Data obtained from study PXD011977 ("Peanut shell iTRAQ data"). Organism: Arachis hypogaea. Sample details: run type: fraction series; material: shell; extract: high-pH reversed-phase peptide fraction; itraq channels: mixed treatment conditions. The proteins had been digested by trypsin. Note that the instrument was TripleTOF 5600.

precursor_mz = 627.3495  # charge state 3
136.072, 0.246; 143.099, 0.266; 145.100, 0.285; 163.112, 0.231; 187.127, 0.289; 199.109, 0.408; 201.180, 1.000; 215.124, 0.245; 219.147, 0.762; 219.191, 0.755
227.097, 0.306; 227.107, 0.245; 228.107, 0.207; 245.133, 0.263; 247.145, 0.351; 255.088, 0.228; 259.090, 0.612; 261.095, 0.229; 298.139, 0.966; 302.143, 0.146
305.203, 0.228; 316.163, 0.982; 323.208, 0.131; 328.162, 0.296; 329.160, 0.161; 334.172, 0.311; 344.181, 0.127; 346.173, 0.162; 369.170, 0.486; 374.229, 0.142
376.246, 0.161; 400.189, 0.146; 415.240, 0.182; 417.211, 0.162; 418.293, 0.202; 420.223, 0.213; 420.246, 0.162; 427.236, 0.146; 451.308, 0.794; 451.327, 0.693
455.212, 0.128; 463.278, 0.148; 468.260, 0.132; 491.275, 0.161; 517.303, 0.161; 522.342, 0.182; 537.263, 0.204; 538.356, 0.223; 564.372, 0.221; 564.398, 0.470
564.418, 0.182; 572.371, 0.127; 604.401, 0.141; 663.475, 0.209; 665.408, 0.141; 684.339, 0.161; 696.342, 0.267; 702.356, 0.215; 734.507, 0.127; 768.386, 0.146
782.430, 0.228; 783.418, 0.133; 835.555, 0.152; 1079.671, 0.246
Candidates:
- VFSVPEAAPFTAVLK(+304.21) (99%)
Modified residues: an iTRAQ 8-plex tag on K15; Chemical formula: C83[13C]7H142N19[15N]O23; Calculated mass: 1879.0762 Da; Bonds covered: 8 of 14; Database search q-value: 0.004; Order not fixed by the main ion series: V1-F2, V4-A8, P9-F10
Peak assignments:
a2+	219.147
b2+	247.145
int(PEA)	298.139
b3-H2O+	316.163
int(PFT-H2O)	328.162
b3+	334.172
int(PFT)	346.173
b4-H2O+	415.240
int(APFT)	417.211
y5++	418.293
y1+	451.327
y2+	564.398
y3+	663.475
y4+	734.507
b8-H2O+	783.418
y5+	835.555
y7+	1079.671